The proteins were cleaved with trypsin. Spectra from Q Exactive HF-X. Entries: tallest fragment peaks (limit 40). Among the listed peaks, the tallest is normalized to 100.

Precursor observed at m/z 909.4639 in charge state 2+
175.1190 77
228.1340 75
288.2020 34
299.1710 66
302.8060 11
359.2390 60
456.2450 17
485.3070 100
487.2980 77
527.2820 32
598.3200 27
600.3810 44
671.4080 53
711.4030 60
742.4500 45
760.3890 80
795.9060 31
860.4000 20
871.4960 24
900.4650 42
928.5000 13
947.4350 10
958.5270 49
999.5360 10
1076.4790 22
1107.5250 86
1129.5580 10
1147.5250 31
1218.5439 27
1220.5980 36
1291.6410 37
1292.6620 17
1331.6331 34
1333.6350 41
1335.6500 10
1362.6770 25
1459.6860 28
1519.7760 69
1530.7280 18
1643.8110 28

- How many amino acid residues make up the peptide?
  Residue count: 18.

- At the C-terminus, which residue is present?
  Residue: arginine (R).

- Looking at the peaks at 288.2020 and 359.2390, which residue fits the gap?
  gap=71.0370; residue=alanine (A); residue mass=71.0371

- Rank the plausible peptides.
  VGADLAALC(mmts)SEAALQAIR
Confidence in the match: confident, 99%

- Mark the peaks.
  175.12 y1, 228.13 b3, 288.20 y2, 359.24 y3, 456.25 b5, 487.30 y4, 527.28 b6, 598.32 b7, 600.38 y5, 711.40 b8, 742.45 y7, 795.91 y15++, 860.40 b9, 871.50 y8, 900.47 parent-H2O++, 947.44 b10, 958.53 y9, 1076.48 b11, 1107.53 y10, 1147.53 b12, 1218.54 b13, 1220.60 y11, 1291.64 y12, 1331.63 b14, 1362.68 y13, 1459.69 b15, 1530.73 b16, 1643.81 b17

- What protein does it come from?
  Transitional endoplasmic reticulum ATPase (VCP, P55072), residues 407 to 424.

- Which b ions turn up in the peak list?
  b3, b5, b6, b7, b8, b9, b10, b11, b12, b13, b14, b15, b16 and b17.

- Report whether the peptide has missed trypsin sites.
  There are none.